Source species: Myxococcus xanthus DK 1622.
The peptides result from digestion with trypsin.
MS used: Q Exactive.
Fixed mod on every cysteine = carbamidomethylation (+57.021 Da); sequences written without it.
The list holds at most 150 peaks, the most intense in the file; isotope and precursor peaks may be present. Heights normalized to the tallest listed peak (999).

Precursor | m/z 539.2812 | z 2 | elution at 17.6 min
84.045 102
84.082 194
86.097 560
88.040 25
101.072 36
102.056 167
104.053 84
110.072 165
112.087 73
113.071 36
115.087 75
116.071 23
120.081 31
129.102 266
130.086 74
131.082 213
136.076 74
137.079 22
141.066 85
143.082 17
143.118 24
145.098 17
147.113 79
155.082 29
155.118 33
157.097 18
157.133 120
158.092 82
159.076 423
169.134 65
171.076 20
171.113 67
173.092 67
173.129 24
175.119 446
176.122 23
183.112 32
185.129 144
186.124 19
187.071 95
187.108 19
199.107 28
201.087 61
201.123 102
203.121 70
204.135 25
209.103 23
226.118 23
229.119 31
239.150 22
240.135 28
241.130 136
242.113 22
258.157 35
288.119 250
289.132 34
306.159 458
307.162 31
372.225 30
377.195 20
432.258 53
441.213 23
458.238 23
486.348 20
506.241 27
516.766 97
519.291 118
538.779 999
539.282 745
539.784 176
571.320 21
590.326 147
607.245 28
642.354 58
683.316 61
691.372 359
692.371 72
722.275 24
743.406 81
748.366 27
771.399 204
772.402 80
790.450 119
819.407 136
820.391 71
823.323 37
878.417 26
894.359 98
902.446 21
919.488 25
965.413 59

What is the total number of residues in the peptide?
11 residues in total.

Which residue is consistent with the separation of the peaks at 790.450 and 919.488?
The spacing of 129.038 matches glutamate (E), whose residue mass is 129.043.

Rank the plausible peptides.
SAEVTASGSIR - 98%

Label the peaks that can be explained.
imm(E-H2O) (84.045); imm(L/I) (86.097); imm(E) (102.056); imm(R-NH3) (112.087); a2 (131.082); b2-H2O (141.066); y1-NH3 (158.092); b2 (159.076); y1 (175.119); y1 iso1 (176.122); b3 (288.119); y4 (432.258); y5 (519.291); p++ (539.282); p++ iso1 (539.784); y6 (590.326); y7 (691.372); y7 iso1 (692.371); y8 (790.450); y9-NH3 (902.446); y9 (919.488)
Probably mixed in: TRAELAEMR, charge 2, m/z 538.78; its peaks: b2 (258.157); y2 (306.159); b4 (458.238); y4 (506.241); b5 (571.320); b6 (642.354); y6 (748.366); b7 (771.399); y7 (819.407)